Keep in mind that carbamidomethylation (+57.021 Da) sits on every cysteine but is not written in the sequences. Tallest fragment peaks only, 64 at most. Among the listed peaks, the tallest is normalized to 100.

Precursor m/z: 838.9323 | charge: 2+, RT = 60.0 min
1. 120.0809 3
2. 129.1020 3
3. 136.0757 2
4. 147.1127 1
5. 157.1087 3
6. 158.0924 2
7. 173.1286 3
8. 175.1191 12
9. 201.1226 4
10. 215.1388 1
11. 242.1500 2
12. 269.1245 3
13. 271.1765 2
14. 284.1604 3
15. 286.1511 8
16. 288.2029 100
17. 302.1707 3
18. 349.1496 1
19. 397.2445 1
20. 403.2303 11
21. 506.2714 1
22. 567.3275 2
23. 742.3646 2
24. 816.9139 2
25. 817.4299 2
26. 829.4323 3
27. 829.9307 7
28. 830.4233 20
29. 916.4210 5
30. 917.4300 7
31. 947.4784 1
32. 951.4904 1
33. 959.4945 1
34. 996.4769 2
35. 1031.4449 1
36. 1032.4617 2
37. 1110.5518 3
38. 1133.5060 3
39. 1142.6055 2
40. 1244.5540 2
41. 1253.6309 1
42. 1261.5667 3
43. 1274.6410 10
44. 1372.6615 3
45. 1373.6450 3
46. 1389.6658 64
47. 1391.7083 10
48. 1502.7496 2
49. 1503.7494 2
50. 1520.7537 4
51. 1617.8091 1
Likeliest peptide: REPAIYGTASLDDIR [secure]
Modifications: none
Calculated monoisotopic mass: 1675.8529 Da
Mass error: -1.7 ppm
Matched intensity: 81%
Cleavages seen: 8 of 14
Protein: 3-dehydroquinate dehydratase (aroQ, A0A3G8M247)
Protein positions: 18-32
Precursor neutral mass: 1675.850 Da
Labelled peaks: y1 at 175.1191, y2 at 288.2029, y3 at 403.2303, y9 at 947.4784, y10 at 1110.5518, y13 at 1391.7083, y14 at 1520.7537, b2 at 286.1511, b5 at 567.3275, b9 at 959.4945, b12 at 1274.6410, b13 at 1389.6658, b14 at 1502.7496, y1-H2O at 157.1087, y1-NH3 at 158.0924, y2-NH3 at 271.1765, b2-NH3 at 269.1245, p-H2O++ at 829.9307, p-NH3++ at 830.4233, int(SL-CO) at 173.1286, int(SL) at 201.1226, immonium Y at 136.0757, b14 isotope at 1503.7494

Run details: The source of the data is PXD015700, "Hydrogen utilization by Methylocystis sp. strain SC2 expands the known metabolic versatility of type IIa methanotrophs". Source species: Methylocystis hydrogenophila. Recorded for this sample: strain: SC2; material: cells. The peptides come from proteins digested with trypsin. MS instrument: Q Exactive.